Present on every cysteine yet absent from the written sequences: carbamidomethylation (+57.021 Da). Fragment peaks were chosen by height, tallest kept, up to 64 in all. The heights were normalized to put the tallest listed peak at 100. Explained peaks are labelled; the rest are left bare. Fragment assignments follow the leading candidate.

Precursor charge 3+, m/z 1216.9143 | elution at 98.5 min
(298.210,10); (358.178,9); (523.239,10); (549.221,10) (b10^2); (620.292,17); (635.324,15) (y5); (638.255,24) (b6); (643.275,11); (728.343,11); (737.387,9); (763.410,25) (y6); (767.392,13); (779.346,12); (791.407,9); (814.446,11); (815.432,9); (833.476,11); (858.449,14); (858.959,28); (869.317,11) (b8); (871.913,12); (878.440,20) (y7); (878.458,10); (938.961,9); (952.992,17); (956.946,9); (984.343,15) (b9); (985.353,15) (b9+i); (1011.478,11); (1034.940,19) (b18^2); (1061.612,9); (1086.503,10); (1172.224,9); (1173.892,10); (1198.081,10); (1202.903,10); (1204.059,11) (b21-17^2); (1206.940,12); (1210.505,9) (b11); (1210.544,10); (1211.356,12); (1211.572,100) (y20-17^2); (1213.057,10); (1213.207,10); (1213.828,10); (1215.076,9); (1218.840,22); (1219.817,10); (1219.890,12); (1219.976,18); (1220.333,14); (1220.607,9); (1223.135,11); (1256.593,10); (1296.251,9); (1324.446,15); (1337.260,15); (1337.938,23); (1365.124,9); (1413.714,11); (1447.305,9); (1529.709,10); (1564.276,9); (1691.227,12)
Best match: HNAEADACDLLMEIEQLDLIETFVDKDTFPR [high, 90%]
Modified residues: only the fixed ones
Elemental formula: C158H246N40O55S2
Explained intensity: 31%
Bonds covered: 9 of 30
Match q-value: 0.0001
Neutral mass: 3647.721 Da
Order not shown by the fragments: H1-D6, A7-C8, M12-D18, L19-V24, D27-R31

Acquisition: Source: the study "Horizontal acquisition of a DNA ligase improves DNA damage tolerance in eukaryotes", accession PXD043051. The sample comes from Adineta vaga. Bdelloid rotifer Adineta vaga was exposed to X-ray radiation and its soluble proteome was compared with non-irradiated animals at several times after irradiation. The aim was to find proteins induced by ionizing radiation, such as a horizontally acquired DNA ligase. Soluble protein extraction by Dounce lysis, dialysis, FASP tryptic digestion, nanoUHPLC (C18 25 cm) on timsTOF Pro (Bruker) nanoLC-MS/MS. Recorded for this sample: material: whole animal soluble protein extract. The sample was digested using trypsin. The instrument used was timsTOF Pro.